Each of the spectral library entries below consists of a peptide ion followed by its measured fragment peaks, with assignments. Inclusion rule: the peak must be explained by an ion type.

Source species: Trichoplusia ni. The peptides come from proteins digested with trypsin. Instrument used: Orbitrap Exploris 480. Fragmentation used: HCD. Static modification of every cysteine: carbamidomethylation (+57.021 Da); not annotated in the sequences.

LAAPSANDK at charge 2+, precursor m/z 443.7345
	129.10 , 29 <y1-H2O>
	130.09 , 10 <y1-NH3>
	147.11 , 11 <y1>
	157.10 , 4 <internal PS-CO>
	157.13 , 70 <a2>
	169.10 , 8 <internal AP>
	185.09 , 6 <internal PS>
	185.13 , 100 <b2>
	240.14 , 5 <internal AAP>
	256.17 , 10 <b3>
	262.14 , 5 <y2>
	316.16 , 64 <y6^2>
	370.18 , 11 <internal PSAN>
	376.19 , 20 <y3>
	447.22 , 13 <y4>
	485.20 , 15 <internal PSAND>
	534.25 , 30 <y5>
	613.30 , 5 <y6-H2O>
	631.31 , 93 <y6>
	702.35 , 40 <y7>
	773.38 , 25 <y8>
Estimated confidence: near certain, 99%

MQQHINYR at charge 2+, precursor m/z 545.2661
	136.08 , 23 <imm Y>
	175.12 , 22 <y1>
	243.08 , 19 <b2-NH3>
	260.11 , 41 <b2>
	351.69 , 30 <y5^2>
	407.21 , 25 <y6-NH3^2>
	452.23 , 55 <y3>
	471.24 , 36 <y7-NH3^2>
	565.31 , 74 <y4>
	702.37 , 95 <y5>
	813.40 , 19 <y6-NH3>
	830.43 , 100 <y6>
	958.49 , 16 <y7>
Estimated confidence: near certain, 99%

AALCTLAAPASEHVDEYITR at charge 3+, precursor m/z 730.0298
	133.04 , 20 <imm C(cam)>
	136.08 , 7 <imm Y>
	143.08 , 18 <b2>
	169.10 , 8 <internal AP>
	175.12 , 8 <y1>
	185.13 , 8 <internal AL>
	187.15 , 7 <internal TL-CO>
	215.14 , 9 <internal TL>
	256.17 , 17 <b3>
	262.09 , 10 <internal CT>
	274.12 , 9 <internal LC>
	286.18 , 15 <internal TLA>
	357.16 , 12 <internal LCT-H2O>
	375.17 , 9 <internal LCT>
	446.21 , 8 <internal ALCT>
	516.76 , 9 <y8^2>
	552.32 , 9 <y4>
	624.80 , 12 <y10^2>
	660.32 , 8 <y11^2>
	681.36 , 16 <y5>
	699.84 , 9 <y12-H2O^2>
	708.85 , 100 <y12^2>
	744.36 , 31 <y13^2>
	779.88 , 28 <y14^2>
	796.39 , 20 <y6>
	836.42 , 12 <y15^2>
	895.46 , 21 <y7>
	1032.52 , 26 <y8>
	1161.56 , 9 <y9>
	1248.59 , 13 <y10>
	1319.63 , 7 <y11>
	1416.68 , 57 <y12>
	1487.73 , 7 <y13>
	1558.76 , 7 <y14>
Estimated confidence: near certain, 99%